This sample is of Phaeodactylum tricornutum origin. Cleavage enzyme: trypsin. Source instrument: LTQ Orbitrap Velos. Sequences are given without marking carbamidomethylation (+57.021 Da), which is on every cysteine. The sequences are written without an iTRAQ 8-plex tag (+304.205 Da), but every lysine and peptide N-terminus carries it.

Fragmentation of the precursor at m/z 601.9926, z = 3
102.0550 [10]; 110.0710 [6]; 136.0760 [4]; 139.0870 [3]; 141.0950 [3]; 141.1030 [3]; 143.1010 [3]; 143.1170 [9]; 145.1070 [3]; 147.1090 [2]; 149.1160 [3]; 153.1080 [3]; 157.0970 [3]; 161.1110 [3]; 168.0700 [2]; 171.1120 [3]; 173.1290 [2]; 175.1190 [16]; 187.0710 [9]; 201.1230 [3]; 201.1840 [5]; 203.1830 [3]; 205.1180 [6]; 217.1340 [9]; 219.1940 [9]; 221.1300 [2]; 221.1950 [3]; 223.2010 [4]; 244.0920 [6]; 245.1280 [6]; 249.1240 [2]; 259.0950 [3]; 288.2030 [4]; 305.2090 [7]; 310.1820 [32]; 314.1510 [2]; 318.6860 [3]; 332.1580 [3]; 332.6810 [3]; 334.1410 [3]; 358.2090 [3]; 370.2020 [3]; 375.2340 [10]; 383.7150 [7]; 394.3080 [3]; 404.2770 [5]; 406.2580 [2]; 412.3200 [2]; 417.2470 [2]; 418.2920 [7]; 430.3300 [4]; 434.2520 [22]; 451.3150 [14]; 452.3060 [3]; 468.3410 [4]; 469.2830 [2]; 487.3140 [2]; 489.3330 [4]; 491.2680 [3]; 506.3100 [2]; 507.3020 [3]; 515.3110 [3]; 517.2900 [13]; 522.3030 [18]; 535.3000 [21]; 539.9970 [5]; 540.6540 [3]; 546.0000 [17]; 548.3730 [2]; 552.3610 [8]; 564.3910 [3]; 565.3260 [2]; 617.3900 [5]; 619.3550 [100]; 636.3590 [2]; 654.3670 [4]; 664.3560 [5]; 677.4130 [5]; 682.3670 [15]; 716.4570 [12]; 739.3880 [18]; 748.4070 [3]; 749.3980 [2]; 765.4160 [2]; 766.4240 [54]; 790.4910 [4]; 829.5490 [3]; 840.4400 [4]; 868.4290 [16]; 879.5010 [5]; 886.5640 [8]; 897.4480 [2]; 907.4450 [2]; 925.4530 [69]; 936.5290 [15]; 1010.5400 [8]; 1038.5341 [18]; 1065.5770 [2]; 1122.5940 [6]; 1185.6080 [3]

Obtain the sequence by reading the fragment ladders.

The neutral mass is 1802.956 Da for the 3+ precursor at m/z 601.9926.

In the y series, reading runs from the C-terminus and begins at water plus a proton (19.018):
y1 175.1190: +156.1012 = R
y2 288.2030: +113.0840 = L/I
y3 375.2340: +87.0310 = S
y4 522.3030: +147.0690 = F
y5 619.3550: +97.0520 = P
y6 766.4240: +147.0690 = F
y7 879.5010: +113.0770 = L/I
y8 936.5290: +57.0280 = G
y9 1065.5770: +129.0480 = E
y10 1122.5940: +57.0170 = G
Gap from the last y ion to MH+: 681.37 = residues not identified by this step

From the N-terminus, the b series, with one proton (1.007) as its origin:
b1 434.2520: +433.2447 = E with the terminal +304.21
b2 535.3000: +101.0480 = T
b3 682.3670: +147.0670 = F
b4 739.3880: +57.0210 = G
b5 868.4290: +129.0410 = E
b6 925.4530: +57.0240 = G
b7 1038.5341: +113.0811 = L/I
b8 1185.6080: +147.0739 = F

The peptide matched here is ETFGEGIFPFSLR; its mass is calculated as 1802.951 Da. The ladders do not distinguish L from I.

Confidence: confident
Peaks accounted for:
- immonium E, 102.0550
- int. GI-CO, 143.1170
- int. GI, 171.1120
- int. SL-CO, 173.1290
- y1, 175.1190
- int. GE, 187.0710
- int. SL, 201.1230
- int. FP-CO, 217.1340
- int. TF-CO, 221.1300
- int. GEG, 244.0920
- int. FP, 245.1280
- int. TF, 249.1240
- y2, 288.2030
- y5 2+, 310.1820
- int. PFS-H2O, 314.1510
- int. PFS, 332.1580
- int. FGE, 334.1410
- y3-NH3, 358.2090
- y3, 375.2340
- y6 2+, 383.7150
- a1, 406.2580
- b1, 434.2520
- a2, 507.3020
- b2-H2O, 517.2900
- y4, 522.3030
- b2, 535.3000
- y5, 619.3550
- a3, 654.3670
- b3-H2O, 664.3560
- b3, 682.3670
- b4, 739.3880
- y6-H2O, 748.4070
- y6-NH3, 749.3980
- y6, 766.4240
- a5, 840.4400
- b5, 868.4290
- y7, 879.5010
- b6-H2O, 907.4450
- b6, 925.4530
- y8, 936.5290
- a7, 1010.5400
- b7, 1038.5341
- y9, 1065.5770
- y10, 1122.5940
- b8, 1185.6080